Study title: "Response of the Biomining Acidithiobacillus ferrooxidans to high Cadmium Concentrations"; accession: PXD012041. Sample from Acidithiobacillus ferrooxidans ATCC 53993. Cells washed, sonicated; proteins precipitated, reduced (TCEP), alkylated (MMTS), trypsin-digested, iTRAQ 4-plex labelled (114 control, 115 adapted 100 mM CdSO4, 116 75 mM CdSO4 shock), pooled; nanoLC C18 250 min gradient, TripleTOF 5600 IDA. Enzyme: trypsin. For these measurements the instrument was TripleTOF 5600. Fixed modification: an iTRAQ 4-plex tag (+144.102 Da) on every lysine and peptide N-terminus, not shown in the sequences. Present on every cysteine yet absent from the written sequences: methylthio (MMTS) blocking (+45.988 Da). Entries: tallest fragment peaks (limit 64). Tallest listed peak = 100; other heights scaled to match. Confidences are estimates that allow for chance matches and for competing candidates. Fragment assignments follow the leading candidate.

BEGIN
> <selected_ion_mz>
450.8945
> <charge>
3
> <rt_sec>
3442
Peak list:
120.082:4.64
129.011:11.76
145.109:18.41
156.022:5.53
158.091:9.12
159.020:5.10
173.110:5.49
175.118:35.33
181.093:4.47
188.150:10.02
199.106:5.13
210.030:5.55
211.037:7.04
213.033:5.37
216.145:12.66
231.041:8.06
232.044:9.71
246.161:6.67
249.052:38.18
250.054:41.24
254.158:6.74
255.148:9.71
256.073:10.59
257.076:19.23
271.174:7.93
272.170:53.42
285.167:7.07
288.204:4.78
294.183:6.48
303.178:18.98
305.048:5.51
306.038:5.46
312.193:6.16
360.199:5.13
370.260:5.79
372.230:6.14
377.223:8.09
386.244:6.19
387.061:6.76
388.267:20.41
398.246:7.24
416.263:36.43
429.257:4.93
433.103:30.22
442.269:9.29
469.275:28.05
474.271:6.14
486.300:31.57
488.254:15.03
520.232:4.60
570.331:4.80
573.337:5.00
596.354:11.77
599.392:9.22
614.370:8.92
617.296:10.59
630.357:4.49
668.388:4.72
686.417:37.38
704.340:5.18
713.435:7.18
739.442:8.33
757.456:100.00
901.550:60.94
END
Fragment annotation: 175.118: y1 +R | 272.170: y2 +P | 360.199: b2 +QS | 488.254: b3 +Q | 617.296: b4 +E | 704.340: b5 +S | 158.091: y1-NH3 | 254.158: y2-H2O | 255.148: y2-NH3 | 120.082: Imm-F | 145.109: intact tag
Peptide: QSQESLFDPR, 99%
Molecular formula: C55[13C]3H91N16[15N]O20 | Precursor error: -6.0 ppm | Matched intensity: 19% | Bond coverage: 6 of 9 | Organism: Acidithiobacillus ferrooxidans | Precursor neutral mass: 1349.662 Da | Residues whose order the peaks leave open: Q1-S2, L6-D8